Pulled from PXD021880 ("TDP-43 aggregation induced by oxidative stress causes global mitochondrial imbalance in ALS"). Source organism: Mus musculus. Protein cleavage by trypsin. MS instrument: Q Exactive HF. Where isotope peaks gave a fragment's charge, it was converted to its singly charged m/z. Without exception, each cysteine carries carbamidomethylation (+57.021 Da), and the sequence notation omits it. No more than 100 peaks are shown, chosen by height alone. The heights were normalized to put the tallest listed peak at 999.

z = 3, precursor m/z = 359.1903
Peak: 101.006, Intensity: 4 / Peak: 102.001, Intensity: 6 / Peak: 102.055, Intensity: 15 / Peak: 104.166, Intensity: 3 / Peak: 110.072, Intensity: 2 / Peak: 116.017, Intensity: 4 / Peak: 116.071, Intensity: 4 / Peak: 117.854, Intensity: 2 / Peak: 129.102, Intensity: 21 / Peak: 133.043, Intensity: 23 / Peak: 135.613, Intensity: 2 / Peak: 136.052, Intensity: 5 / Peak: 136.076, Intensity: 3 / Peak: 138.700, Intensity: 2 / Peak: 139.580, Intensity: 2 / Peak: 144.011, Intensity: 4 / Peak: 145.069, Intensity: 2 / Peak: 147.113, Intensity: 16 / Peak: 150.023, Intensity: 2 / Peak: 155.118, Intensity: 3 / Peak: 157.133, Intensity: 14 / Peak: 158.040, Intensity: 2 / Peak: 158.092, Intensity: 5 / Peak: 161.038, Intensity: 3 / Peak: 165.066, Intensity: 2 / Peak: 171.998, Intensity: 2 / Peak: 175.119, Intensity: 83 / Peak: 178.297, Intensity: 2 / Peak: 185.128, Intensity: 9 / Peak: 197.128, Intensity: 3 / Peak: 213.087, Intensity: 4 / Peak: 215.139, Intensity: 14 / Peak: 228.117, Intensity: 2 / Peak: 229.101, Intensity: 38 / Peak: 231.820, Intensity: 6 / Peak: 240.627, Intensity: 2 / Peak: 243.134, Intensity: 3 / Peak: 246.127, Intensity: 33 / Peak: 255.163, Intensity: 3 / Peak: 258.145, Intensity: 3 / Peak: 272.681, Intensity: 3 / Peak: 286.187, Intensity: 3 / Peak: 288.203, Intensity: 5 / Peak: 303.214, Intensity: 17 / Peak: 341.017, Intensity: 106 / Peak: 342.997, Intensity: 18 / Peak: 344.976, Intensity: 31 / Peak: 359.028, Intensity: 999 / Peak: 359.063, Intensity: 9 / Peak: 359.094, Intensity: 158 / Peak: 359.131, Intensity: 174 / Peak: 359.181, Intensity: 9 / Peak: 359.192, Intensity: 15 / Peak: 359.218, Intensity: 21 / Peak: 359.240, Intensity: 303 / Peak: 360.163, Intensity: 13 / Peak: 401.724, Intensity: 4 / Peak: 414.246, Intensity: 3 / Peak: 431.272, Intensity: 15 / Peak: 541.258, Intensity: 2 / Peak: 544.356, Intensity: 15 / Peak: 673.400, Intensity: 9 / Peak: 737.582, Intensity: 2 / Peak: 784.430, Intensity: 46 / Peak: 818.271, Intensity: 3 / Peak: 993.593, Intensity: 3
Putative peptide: CLEELQKR - 0.99
Modified residues: only the fixed ones
Formula: C44H78N14O15S
Calculated mass: 1074.5492 Da
Matched intensity: 13%
Bonds covered: 6 of 7
From protein: Proteasome subunit beta type-2 (Psmb2, Q9R1P3)
Position in protein: 163-170
Taxon: Mus musculus
Measured neutral mass: 1074.549 Da
Annotation: 102.055 -> imm(E) | 133.043 -> a1 | 158.092 -> y1-NH3 | 175.119 -> y1 | 215.139 -> internal-LE-CO | 243.134 -> internal-LE | 246.127 -> a2 | 272.681 -> y4^2 | 286.187 -> y2-NH3 | 303.214 -> y2 | 359.192 -> p^3 | 401.724 -> y6^2 | 414.246 -> y3-NH3 | 431.272 -> y3 | 544.356 -> y4 | 673.400 -> y5 | 784.430 -> y6-H2O